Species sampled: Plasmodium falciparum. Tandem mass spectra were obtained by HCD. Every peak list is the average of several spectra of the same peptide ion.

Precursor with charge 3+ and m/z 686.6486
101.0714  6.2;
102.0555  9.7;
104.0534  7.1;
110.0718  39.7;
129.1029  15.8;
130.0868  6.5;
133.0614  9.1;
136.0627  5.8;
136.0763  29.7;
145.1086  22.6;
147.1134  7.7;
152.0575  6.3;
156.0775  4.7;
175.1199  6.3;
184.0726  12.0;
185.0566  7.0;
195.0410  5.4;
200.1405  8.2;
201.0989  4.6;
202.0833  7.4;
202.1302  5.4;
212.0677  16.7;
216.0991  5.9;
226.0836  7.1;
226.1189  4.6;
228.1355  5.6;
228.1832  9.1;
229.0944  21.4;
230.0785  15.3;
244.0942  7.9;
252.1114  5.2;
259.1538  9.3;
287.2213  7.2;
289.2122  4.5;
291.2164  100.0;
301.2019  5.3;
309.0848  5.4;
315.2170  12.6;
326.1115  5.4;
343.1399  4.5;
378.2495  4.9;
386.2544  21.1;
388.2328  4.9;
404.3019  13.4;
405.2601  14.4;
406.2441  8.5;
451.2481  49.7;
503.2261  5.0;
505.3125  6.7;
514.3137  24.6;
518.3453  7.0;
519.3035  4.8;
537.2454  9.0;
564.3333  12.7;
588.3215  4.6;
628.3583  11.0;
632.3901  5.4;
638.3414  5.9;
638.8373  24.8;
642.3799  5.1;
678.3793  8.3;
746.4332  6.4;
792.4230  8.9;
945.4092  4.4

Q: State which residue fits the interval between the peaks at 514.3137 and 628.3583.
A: The two peaks differ by 114.0446; this matches asparagine (N), residue mass 114.0429.

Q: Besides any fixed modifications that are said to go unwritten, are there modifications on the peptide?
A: Yes. Modification(s): an iTRAQ 4-plex tag on the N-terminus, phosphorylation on S6, carbamidomethylation on C14 and an iTRAQ 4-plex tag on K15.

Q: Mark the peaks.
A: 291.2164 y1; 451.2481 y2; 564.3333 y3; 678.3793 y4; 792.4230 y5; 202.1302 b1; 315.2170 b2; 386.2544 b3; 514.3137 b4; 628.3583 b5; 287.2213 a2; 343.1399 internal NNN; 101.0714 Q immonium; 102.0555 E immonium; 145.1086 cleaved tag

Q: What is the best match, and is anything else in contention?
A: (+144.10)-GIAQNS(+79.97)NNNENNIC(+57.02)K(+144.10)
Probability: 0.99

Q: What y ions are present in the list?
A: y1, y2, y3, y4 and y5.